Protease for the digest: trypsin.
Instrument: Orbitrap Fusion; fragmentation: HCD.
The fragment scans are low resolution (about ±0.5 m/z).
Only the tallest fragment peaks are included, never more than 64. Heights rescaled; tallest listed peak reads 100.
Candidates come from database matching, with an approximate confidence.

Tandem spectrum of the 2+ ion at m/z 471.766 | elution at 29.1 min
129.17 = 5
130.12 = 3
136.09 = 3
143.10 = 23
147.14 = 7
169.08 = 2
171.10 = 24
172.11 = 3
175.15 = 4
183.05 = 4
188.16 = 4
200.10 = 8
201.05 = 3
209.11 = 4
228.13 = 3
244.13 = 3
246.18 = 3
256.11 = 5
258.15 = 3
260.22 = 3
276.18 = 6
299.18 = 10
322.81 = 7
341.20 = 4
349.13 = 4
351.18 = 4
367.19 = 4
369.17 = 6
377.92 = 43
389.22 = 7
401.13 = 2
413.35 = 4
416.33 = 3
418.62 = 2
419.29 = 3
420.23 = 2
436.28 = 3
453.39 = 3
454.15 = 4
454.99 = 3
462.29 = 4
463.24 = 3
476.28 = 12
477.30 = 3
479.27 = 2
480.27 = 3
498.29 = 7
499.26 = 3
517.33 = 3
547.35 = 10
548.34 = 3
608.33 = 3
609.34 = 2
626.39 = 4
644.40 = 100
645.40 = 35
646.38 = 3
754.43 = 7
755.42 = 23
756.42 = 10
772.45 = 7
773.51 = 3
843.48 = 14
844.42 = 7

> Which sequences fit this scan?
VAQPASLEK 99%

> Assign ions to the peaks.
147.14 y1, 276.18 y2, 389.22 y3, 476.28 y4, 547.35 y5, 644.40 y6, 772.45 y7, 843.48 y8, 171.10 b2, 299.18 b3, 258.15 y2-H2O, 626.39 y6-H2O, 754.43 y7-H2O, 755.42 y7-NH3, 377.92 y7-H2O^2, 143.10 a2, 477.30 y4 13C, 548.34 y5 13C, 645.40 y6 13C, 756.42 y7-NH3 13C, 773.51 y7 13C, 844.42 y8 13C